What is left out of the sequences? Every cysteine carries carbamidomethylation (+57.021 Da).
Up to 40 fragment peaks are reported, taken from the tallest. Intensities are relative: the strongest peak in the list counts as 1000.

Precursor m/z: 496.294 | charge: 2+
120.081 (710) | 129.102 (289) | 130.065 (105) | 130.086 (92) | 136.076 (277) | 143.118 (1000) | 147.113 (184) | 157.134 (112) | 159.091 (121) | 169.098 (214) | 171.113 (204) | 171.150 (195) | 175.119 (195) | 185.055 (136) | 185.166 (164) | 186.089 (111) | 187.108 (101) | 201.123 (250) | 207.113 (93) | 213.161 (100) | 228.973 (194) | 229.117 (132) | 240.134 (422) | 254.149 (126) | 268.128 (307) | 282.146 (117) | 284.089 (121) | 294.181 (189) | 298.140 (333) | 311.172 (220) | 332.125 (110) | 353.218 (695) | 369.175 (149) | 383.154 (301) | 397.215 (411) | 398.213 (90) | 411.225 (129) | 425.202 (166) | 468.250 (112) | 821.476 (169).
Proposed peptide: GIDISLVFK
Reliability: 90%
Also possible: n/a
Modified residues: none
Calculated monoisotopic mass: 990.5750 Da
Intensity explained: 36%
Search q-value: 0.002
Measured neutral mass: 990.573 Da
Peak labels:
ion	m/z
a2	143.118
imm(F)	120.081
b3-H2O	268.128
y1-H2O	129.102
b2	171.113
y2	294.181
y1	147.113
y7	821.476
b5-H2O	468.250
y1-NH3	130.086

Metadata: Sample details: organism: Metallosphaera javensis; material: whole cells; treatment: none (host monoculture). The proteins were cleaved with trypsin. Data were collected with HCD fragmentation on Orbitrap Exploris 480.